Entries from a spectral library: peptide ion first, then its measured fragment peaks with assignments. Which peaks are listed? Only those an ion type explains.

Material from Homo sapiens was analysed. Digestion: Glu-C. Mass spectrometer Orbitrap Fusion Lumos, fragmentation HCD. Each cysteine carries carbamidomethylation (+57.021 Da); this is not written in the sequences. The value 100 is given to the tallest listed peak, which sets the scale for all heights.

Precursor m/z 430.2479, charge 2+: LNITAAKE
74.06,7 <imm. T>
84.04,28 <imm. E-H2O>
84.08,91 <imm. K-NH3>
86.10,100 <imm. L/I>
102.06,23 <imm. E>
130.05,19 <y1-H2O>
148.06,21 <y1>
200.14,22 <a2>
211.11,10 <b2-NH3>
228.13,34 <b2>
244.13,4 <internal-TAA>
276.16,18 <y2>
347.19,10 <y3>
418.23,11 <y4>
519.28,19 <y5>
632.36,11 <y6>
746.40,6 <y7>
Conf.: near certain, 99%

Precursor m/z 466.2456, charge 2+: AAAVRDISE
84.04,31 <imm. E-H2O>
86.10,100 <imm. L/I>
102.06,29 <imm. E>
115.09,63 <a2>
130.05,32 <y1-H2O>
143.08,48 <b2>
148.06,86 <y1>
214.12,11 <b3>
217.08,15 <y2-H2O>
235.09,36 <y2>
584.32,23 <b6>
669.40,15 <a7>
697.40,17 <b7>
718.37,23 <y6>
784.43,11 <b8>
789.41,83 <y7>
860.45,14 <y8>
Conf.: near certain, 99%

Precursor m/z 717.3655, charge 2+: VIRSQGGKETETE
148.06,28 <y1>
185.16,35 <a2>
231.10,43 <y2-H2O>
249.11,74 <y2>
360.14,16 <y3-H2O>
369.26,43 <b3>
456.29,20 <b4>
469.26,39 <b9-H2O++>
478.27,17 <b9++>
519.79,17 <b10-H2O++>
528.79,42 <b10++>
584.31,19 <b11-H2O++>
584.35,27 <b5>
584.81,20 <b11-H2O++ iso1>
593.32,78 <b11++>
634.83,25 <b12-H2O++>
635.33,39 <b12-H2O++ iso1>
641.37,16 <b6>
643.84,34 <b12++>
698.39,43 <b7>
708.36,100 <precursor-H2O++>
826.49,73 <b8>
955.53,73 <b9>
1056.58,19 <b10>
1185.62,53 <b11>
Conf.: near certain, 99%